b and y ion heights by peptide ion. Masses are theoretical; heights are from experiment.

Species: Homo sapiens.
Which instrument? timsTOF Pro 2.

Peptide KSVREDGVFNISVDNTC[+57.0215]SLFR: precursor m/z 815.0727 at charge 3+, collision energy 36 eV
509.769 999 b9(2+)
566.791 877 b10(2+)
623.333 862 b11(2+)
656.322 557 y11(2+)
666.849 778 b12(2+)
682.334 564 y5
716.383 831 b13(2+)
773.897 450 b14(2+)
783.382 297 y6
830.918 511 b15(2+)
871.463 511 b8
1012.452 336 y8
1111.520 557 y9
1158.058 717 y20(2+)
1198.552 435 y10

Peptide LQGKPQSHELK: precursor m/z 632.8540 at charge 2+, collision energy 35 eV
526.298 428 y4
838.442 435 y7
876.469 999 b8
1005.511 357 b9
1023.558 64 y9

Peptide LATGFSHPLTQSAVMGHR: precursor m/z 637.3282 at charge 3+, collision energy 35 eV
250.624 441 y4(2+)
312.178 151 y2
369.199 380 y3
490.266 239 b5
493.745 293 y9(2+)
500.240 108 y4
598.814 541 y11(2+)
599.308 999 y5
667.343 259 y12(2+)
670.345 397 y6
710.859 209 y13(2+)
757.377 343 y7
784.394 279 y14(2+)
812.904 552 y15(2+)
863.428 471 y16(2+)
868.433 252 b17(2+)
885.436 602 y8
898.947 310 y17(2+)
986.484 212 y9
1025.542 77 b10
1099.568 249 y10
1196.620 188 y11
1410.738 114 b14
1420.711 172 y13

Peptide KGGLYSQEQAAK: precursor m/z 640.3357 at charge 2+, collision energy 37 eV
356.229 999 b4
519.293 618 b5
761.379 101 y7
863.426 393 b8
924.442 584 y8
991.484 236 b9
1062.521 517 b10
1094.548 427 y10
1133.559 573 b11
1151.569 314 y11

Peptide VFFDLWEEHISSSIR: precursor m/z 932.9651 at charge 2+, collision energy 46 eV
247.144 581 b2
375.235 445 y3
462.267 681 y4
509.239 536 b4
549.299 581 y5
662.383 736 y6
799.442 82 y7
808.403 999 b6
928.485 836 y8
937.445 291 b7
1057.527 100 y9
1066.488 608 b8
1203.547 309 b9
1243.607 554 y10
1316.631 227 b10
1356.691 500 y11

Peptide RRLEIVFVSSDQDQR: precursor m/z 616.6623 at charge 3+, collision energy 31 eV
303.178 999 y2
457.782 766 b7(2+)
507.316 483 b8(2+)
546.263 461 y4
651.862 544 b11(2+)
661.290 278 y5
668.420 372 b5
773.405 816 b13(2+)
835.354 477 y7
914.557 166 b7
934.422 255 y8
1081.491 255 y9

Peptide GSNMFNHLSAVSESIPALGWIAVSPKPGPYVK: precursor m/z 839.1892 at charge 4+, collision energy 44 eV
246.181 517 y2
571.832 605 y11(2+)
660.372 150 y6
731.325 673 b14(2+)
788.466 313 y7
806.466 999 y15(2+)
885.519 394 y8
890.511 612 y17(2+)
901.398 408 b8
972.551 245 y9
1059.468 408 b10
1098.607 387 y21(2+)
1142.657 163 y11
1158.536 387 b11
1245.568 326 b12
1255.741 299 y12
1461.643 279 b14